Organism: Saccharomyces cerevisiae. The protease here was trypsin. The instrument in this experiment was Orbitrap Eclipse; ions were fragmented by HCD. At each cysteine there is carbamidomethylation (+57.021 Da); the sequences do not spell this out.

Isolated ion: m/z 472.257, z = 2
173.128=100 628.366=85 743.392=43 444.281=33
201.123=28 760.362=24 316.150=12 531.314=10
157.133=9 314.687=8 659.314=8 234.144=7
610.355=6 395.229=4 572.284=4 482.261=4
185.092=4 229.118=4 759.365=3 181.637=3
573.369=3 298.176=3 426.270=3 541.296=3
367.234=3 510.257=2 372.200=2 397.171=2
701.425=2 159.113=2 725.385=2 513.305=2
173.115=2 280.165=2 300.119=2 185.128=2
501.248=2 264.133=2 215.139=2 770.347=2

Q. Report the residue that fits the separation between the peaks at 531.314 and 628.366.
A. Peak-to-peak difference 97.052; matches proline (P), residue mass 97.053.

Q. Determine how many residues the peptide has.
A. Length: 9 residues.

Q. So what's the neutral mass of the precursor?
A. Result 942.499 Da; calc: (m/z − 1.00728) × 2.

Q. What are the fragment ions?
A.
173.128 a2
185.092 internal PS
201.123 b2
229.118 internal LD
234.144 y2
280.165 internal SPI-H2O
298.176 internal SPI
300.119 internal DPS
314.687 y6++
316.150 b3
372.200 y7++
395.229 internal PSPI
397.171 internal DPSP
426.270 y4-H2O
444.281 y4
482.261 internal PSPIS
513.305 y5-H2O
531.314 y5
610.355 y6-H2O
628.366 y6
725.385 y7-H2O
743.392 y7

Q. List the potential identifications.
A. SLDPSPISK [very high]

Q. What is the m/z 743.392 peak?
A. The ion y7 gives the peak at m/z 743.392; it corresponds to the last 7 residues (DPSPISK), charge 1+.

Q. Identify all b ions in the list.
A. b2 and b3.

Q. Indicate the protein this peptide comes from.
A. Vacuole transporter chaperone complex subunit 5 (VTC5, P38966), residues 438 to 446.